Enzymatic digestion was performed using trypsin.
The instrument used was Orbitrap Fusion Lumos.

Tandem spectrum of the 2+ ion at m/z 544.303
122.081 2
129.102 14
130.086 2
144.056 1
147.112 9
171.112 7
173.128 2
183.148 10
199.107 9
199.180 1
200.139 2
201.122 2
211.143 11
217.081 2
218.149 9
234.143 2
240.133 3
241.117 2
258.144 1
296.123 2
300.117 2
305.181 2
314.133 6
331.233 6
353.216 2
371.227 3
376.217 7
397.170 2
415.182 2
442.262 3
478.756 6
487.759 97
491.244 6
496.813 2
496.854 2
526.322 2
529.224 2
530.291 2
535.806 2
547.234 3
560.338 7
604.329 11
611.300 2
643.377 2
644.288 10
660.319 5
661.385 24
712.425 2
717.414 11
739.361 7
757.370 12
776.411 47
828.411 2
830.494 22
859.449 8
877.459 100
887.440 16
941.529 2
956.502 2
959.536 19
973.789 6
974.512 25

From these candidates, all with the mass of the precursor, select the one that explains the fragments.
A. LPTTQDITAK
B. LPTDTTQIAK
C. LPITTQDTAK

B = LPTDTTQIAK. Matched b and y ions per candidate: 7 for A, 11 for B and 7 for C.

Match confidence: confident
Interpreted peaks: 129.10: y(1)-H2O+, 130.09: y(1)-NH3+, 147.11: y(1)+, 171.11: int PT-CO, 183.15: a(2)+, 199.11: int PT, 200.14: y(2)-H2O+, 201.12: y(2)-NH3+, 211.14: b(2)+, 217.08: int TD, 218.15: y(2)+, 296.12: int PTD-H2O, 314.13: int PTD, 331.23: y(3)+, 415.18: int PTDT, 442.26: y(4)-NH3+, 478.76: y(9)-H2O++, 487.76: y(9)++, 560.34: y(5)+, 611.30: b(6)-H2O+, 643.38: y(6)-H2O+, 644.29: int PTDTTQ, 661.39: y(6)+, 739.36: b(7)-H2O+, 757.37: b(7)+, 776.41: y(7)+, 859.45: y(8)-H2O+, 877.46: y(8)+, 956.50: y(9)-H2O+, 974.51: y(9)+